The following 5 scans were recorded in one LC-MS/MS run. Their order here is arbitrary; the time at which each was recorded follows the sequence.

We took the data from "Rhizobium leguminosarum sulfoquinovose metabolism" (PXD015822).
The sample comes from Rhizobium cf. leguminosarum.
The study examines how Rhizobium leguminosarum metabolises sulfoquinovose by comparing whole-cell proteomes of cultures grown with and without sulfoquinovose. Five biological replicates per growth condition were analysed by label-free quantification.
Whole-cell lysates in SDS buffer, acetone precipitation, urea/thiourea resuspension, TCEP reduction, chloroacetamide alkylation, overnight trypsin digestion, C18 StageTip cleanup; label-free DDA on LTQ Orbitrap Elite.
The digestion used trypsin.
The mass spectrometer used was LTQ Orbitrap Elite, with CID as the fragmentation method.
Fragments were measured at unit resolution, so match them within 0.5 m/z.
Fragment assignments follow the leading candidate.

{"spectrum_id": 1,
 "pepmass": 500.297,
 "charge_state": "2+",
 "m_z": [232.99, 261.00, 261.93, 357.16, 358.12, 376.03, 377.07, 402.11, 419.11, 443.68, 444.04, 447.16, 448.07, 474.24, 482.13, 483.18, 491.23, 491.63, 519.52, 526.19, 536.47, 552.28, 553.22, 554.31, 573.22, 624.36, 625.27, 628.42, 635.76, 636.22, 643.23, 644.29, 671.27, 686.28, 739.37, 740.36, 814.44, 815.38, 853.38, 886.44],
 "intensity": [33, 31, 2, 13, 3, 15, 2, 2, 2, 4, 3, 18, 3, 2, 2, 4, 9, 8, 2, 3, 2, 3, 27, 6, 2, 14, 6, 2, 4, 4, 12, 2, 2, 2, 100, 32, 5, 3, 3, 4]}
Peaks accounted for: y3 +PLK 357.16, y5 +PV 553.22, y6 +A 624.36, y7 +D 739.37, y8 +F 886.44, y8++ 443.68, b2 +LF 261.00, b3 +D 376.03, b4 +A 447.16, b6 +PV 643.23, b8 +PL 853.38, b5-H2O 526.19, a2 232.99, a4 419.11, prec-H2O++ 491.23, b3 isotope 377.07, b4 isotope 448.07, y5 isotope 554.31, b6 isotope 644.29
Best match: LFDAPVPLK - very high, 99%
RT (min): 65.2

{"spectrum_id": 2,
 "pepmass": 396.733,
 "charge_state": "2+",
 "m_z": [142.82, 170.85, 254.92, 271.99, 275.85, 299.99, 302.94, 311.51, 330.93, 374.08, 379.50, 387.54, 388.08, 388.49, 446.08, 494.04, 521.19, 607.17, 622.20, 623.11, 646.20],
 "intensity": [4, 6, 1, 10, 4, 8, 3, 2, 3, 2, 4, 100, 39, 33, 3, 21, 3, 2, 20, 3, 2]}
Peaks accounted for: y4 374.08, y5 +F 521.19, y6 +T 622.20, b2 +GL 170.85, b3 +T 271.99, b7 646.20, y3-NH3 299.99, prec-H2O++ 387.54, y6 isotope 623.11
Best match: GLTFGAVK - high, 95%
RT (min): 37.6

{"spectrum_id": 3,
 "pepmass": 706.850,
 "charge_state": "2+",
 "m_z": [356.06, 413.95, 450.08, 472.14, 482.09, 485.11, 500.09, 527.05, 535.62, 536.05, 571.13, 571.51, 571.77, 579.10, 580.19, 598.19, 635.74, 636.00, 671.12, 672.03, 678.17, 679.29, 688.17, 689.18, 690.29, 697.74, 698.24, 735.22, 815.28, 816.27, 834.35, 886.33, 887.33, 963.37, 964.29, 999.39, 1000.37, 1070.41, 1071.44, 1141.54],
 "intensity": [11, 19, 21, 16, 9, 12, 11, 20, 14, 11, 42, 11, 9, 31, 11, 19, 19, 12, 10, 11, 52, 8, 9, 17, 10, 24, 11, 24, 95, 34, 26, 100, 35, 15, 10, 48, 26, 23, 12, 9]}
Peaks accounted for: y4 450.08, y5 +E 579.10, y6 +V 678.17, y7 +H 815.28, y8 +A 886.33, y9 +L 999.39, y9++ 500.09, y10 +A 1070.41, y10++ 535.62, y11 +A 1141.54, y11++ 571.13, y12++ +E 635.74, y13++ +A 671.12, b5 413.95, b7 +LA 598.19, b8 +H 735.22, b9 +V 834.35, b10 +E 963.37, b10++ 482.09, prec-H2O++ 697.74, y6 isotope 679.29, y7 isotope 816.27, y8 isotope 887.33, b10 isotope 964.29, y9 isotope 1000.37, y10 isotope 1071.44
Best match: AAEAALAHVESGMR - very high, 99%
RT (min): 34.1

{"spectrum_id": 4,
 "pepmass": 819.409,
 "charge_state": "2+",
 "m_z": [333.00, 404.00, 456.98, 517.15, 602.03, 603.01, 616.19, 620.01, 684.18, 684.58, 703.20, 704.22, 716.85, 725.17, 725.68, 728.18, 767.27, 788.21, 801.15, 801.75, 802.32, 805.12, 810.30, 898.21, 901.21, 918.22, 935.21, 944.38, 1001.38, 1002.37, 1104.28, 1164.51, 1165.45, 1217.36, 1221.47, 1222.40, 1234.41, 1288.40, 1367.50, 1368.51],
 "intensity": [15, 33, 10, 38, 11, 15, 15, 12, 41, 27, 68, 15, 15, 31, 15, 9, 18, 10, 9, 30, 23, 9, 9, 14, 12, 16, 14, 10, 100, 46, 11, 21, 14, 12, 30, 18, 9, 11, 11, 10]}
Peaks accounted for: y3 +ADK 333.00, y4 +A 404.00, y5 +L 517.15, y6 +V 616.19, y7 +S 703.20, y9 +QI 944.38, y10 +G 1001.38, y11 +Y 1164.51, y12 +G 1221.47, y14++ +NN 725.17, b9 935.21, b12 +SVL 1234.41, b5-NH3 456.98, b6-NH3 620.01, b8-NH3 805.12, b9-NH3 918.22, b11-NH3 1104.28, b12-NH3 1217.36, b13-NH3 1288.40, prec-H2O++ 810.30, y7 isotope 704.22, y10 isotope 1002.37, y11 isotope 1165.45, y12 isotope 1222.40
Best match: TSNNGYGQISVLAADK - very high, 99%
RT (min): 51.3

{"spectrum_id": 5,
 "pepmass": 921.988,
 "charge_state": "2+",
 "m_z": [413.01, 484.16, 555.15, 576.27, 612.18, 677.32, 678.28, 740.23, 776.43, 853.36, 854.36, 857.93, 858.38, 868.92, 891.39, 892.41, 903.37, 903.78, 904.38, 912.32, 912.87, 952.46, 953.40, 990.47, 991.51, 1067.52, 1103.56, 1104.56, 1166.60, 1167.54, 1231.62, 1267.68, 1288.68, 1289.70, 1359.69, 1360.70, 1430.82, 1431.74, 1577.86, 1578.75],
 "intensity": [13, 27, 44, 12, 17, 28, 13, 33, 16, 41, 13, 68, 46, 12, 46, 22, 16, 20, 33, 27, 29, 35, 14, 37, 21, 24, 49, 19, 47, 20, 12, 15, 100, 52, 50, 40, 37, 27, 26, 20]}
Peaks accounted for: y6 576.27, y7 +T 677.32, y8 +V 776.43, y9 +D 891.39, y10 +V 990.47, y11 +L 1103.56, y12 +Q 1231.62, y13 +G 1288.68, y14 +A 1359.69, y15 +A 1430.82, y16 +F 1577.86, y17++ +H 857.93, b4 413.01, b5 +A 484.16, b6 +A 555.15, b7 +G 612.18, b8 +Q 740.23, b9 +L 853.36, b10 +V 952.46, b11 +D 1067.52, b12 +V 1166.60, b13 +T 1267.68, prec-H2O++ 912.87, y7 isotope 678.28, b9 isotope 854.36, y9 isotope 892.41, b10 isotope 953.40, y10 isotope 991.51, y11 isotope 1104.56, b12 isotope 1167.54, y13 isotope 1289.70, y14 isotope 1360.70, y15 isotope 1431.74, y16 isotope 1578.75
Best match: AGHFAAGQLVDVTGTTIGK - very high, 99%
RT (min): 58.0